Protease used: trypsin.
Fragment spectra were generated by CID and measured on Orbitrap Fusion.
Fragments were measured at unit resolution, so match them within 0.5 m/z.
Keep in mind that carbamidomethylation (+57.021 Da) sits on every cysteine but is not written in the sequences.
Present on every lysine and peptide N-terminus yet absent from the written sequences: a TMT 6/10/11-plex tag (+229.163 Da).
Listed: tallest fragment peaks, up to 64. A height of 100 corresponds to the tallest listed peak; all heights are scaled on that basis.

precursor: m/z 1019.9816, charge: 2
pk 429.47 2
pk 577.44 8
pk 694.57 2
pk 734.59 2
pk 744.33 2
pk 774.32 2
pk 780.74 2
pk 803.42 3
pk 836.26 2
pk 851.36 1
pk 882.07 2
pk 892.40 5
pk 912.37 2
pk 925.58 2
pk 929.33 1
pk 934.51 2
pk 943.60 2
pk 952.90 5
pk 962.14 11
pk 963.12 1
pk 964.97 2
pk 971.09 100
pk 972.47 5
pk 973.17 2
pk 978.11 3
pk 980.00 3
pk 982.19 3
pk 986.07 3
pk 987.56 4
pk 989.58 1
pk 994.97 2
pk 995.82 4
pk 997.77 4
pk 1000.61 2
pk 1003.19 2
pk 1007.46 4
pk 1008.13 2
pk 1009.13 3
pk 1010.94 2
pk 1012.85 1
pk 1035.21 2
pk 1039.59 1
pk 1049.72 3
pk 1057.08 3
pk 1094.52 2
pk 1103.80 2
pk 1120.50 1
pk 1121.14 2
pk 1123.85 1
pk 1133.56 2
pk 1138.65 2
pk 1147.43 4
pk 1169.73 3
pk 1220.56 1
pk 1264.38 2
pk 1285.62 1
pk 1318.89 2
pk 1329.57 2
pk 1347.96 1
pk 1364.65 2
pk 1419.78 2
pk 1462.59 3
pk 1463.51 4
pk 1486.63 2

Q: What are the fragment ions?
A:
577.44,y(3) +SNK
892.40,y(6) +SLD
1007.46,y(7) +D
1138.65,y(8) +M
1147.43,b(8)
1462.59,b(11) +SLD
803.42,b(6)-H3PO4
934.51,b(7)-H3PO4
1364.65,b(11)-H3PO4
971.09,parent-H3PO4 2+
1010.94,parent-H2O 2+

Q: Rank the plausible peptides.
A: GGLYNS[+79.9663]MDSLDSNK
Chance of being right: 99%

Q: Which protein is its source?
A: Disks large-associated protein 2 (Dlgap2, Q8BJ42), residues 662 to 675.

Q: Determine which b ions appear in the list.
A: b8 and b11.